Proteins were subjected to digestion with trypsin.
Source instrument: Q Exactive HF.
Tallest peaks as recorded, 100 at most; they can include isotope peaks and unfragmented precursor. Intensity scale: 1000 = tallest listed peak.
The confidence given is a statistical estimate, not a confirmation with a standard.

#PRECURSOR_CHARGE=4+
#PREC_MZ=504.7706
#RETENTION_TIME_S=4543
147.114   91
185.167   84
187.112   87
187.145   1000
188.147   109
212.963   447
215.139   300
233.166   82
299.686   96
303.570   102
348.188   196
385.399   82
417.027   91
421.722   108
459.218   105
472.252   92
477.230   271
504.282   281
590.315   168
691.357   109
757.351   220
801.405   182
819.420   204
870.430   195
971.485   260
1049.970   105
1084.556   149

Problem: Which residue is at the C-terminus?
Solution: That is lysine (K).

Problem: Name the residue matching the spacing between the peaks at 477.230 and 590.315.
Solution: The gap amounts to 113.085; the matching residue is leucine or isoleucine (L/I) at residue mass 113.084.

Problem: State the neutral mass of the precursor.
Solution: Neutral mass = 4 × (m/z − 1.00728) = 2015.053 Da.

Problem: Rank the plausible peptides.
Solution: {"TIEDLRDQILGATIENSK": "firm"}

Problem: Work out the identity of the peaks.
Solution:
mz,ion
147.114,y1
187.145,a2
188.147,a2 M+1
215.139,b2
348.188,y3
459.218,b4
477.230,y4
590.315,y5
691.357,y6
801.405,y8-H2O
819.420,y8
971.485,b8
1084.556,b9

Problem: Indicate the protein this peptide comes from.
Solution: Keratin, type I cytoskeletal 19 (KRT19, P08728), residues 132 to 149.